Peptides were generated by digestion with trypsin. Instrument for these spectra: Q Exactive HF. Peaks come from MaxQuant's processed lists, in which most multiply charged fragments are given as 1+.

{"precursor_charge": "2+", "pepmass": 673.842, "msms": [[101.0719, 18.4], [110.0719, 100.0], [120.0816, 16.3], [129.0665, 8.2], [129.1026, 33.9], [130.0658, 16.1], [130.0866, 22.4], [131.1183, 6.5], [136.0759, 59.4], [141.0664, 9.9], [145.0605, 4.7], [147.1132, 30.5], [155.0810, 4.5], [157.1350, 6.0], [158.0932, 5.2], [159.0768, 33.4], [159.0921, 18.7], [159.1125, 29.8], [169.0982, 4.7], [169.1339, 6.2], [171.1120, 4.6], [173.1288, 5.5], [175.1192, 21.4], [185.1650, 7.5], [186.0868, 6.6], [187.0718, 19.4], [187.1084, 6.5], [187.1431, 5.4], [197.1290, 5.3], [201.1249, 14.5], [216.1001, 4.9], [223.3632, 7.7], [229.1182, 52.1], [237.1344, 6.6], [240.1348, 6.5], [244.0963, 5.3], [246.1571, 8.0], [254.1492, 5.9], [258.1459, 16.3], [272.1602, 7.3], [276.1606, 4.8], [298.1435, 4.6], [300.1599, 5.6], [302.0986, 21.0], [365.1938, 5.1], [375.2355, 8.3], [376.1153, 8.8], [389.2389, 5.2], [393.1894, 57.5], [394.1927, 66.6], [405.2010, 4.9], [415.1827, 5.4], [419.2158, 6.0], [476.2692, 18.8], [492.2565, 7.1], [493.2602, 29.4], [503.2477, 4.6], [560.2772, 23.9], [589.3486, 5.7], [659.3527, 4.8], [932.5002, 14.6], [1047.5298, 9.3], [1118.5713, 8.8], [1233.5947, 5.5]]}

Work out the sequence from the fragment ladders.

The precursor m/z of 673.842 at charge 2+ translates to a neutral mass of 1345.669 Da.

y series from the C-terminal end, starting value H2O + H+ (19.018):
y1 147.1132: +128.0954 = K
y2 276.1606: +129.0474 = E
y3 389.2389: +113.0783 = L/I
y4 476.2692: +87.0303 = S
y5 589.3486: +113.0794 = L/I
y? 932.5002: +343.1516 = a gap (residues unknown)
y? 1047.5298: +115.0296 = D
y? 1118.5713: +71.0415 = A
y? 1233.5947: +115.0234 = perhaps D
From the end of the y ladder to the whole peptide (MH+): 113.08 = L/I

Stepping through the b ions from the N-terminus, beginning from a proton (1.007):
b2 229.1182: +228.1109 = a gap that may be D + L/I, or E + V, or M + P (this step gives no order)
b3 300.1599: +71.0417 = A
b4 415.1827: +115.0228 = D

What the steps support is L{115.0234}AD{343.1516}LSLEK; they leave the rest open. L is written for L/I.

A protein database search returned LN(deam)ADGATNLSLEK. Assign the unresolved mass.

N(deam) accounts for the 115.0234 gap (calc. 115.027).
GATN accounts for the 343.1516 gap (calc. 343.149).
Its calculated mass is 1345.673 Da, and the precursor gives 1345.669.

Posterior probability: 0.99
Ions assigned:
129.10 → y1-H2O
130.09 → y1-NH3
147.11 → y1
201.12 → a2
229.12 → b2
258.15 → y2-H2O
272.16 → a3
276.16 → y2
300.16 → b3
302.10 → internal-N(deam)AD
389.24 → y3
415.18 → b4
476.27 → y4
589.35 → y5
932.50 → y9
1047.53 → y10
1118.57 → y11
1233.59 → y12